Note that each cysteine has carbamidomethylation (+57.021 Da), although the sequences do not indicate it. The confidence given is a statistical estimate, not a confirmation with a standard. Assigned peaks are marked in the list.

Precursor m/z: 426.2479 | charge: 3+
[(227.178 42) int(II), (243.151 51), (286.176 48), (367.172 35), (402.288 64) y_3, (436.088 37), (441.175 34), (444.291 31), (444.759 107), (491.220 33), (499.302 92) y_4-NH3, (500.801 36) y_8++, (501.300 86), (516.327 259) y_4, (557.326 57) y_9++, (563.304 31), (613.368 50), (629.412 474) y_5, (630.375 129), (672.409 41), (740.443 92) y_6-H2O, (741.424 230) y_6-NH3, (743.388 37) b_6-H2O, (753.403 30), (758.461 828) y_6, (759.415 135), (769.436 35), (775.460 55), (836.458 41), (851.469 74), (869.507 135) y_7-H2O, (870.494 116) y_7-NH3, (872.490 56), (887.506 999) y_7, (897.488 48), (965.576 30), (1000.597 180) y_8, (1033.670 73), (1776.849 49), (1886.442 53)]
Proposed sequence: YIIEELNVRK
Chance of being right: 0.99
Formula: C58H97N15O17
Monoisotopic mass: 1275.7187 Da
Mass error: +2.5 ppm
From protein: Isoleucine--tRNA ligase, cytoplasmic (Iars1, Q8BU30)
Protein positions: 869-878
Taxon: Mus musculus
Observed mass: 1275.722 Da
Order taken from the database: V8-K10

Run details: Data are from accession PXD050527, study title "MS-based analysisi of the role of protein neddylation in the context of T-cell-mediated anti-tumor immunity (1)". Source species: Mus musculus. Sample details: extract: SDS-PAGE lane, in-gel tryptic digest. Digestion protease: trypsin. For these measurements the instrument was timsTOF Pro.